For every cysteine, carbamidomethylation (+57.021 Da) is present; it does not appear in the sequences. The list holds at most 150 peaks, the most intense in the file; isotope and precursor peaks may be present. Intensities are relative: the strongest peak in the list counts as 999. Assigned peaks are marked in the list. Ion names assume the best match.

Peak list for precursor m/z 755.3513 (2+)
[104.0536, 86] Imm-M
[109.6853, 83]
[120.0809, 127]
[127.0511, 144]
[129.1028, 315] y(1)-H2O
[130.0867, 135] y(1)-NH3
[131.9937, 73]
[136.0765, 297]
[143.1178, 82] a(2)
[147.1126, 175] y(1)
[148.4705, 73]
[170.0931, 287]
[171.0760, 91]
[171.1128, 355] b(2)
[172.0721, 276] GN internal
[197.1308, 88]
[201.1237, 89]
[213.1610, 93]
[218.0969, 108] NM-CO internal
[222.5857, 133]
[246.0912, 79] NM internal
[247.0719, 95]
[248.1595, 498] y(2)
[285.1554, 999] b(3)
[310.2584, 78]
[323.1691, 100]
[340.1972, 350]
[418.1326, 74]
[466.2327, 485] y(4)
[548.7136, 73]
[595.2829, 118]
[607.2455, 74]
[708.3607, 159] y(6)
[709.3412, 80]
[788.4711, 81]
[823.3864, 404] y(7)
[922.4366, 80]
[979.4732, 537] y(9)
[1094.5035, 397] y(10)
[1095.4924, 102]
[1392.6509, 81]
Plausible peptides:
#1 IGNMDGVDLESMTK [confident]
Modified residues: none
Formula: C61H104N16O24S2
Theoretical neutral mass: 1508.6851 Da
Share of listed intensity explained: 63%
Cleavages seen: 9 of 13
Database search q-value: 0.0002
From protein: Peptidase S8/S53 domain-containing protein (SMACR_00009, A0A8S8ZDY1)
Position in protein: 613-626
Order not shown by the fragments: I1-G2, G6-V7, L9-E10, S11-M12

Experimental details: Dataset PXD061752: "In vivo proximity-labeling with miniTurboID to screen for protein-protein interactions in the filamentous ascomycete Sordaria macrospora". The sample under study is from Sordaria macrospora. Digestion of the proteins employed trypsin. Acquisition instrument: Q Exactive HF. These are deconvoluted peaks, so an ion of higher charge, the precursor included, can appear at its 1+ m/z.